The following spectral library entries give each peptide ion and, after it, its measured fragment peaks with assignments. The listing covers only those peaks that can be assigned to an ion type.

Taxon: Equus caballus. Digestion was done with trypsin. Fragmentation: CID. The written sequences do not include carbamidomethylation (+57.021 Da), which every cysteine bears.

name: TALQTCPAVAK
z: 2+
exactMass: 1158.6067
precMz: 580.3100
70.064; 27 <imm(P)>
86.096; 43 <imm(L/I)>
173.092; 99 <b2>
218.150; 33 <y2>
242.149; 29 <internal LQ>
286.173; 51 <b3>
371.226; 80 <y4-17>
414.230; 31 <b4>
437.730; 100 <y8^2>
485.266; 99 <y9-18^2>
485.755; 45 <y9-17^2>
494.268; 83 <y9^2>
645.334; 30 <y6>
746.379; 99 <y7>
874.443; 54 <y8>
Confidence in the match: 0.98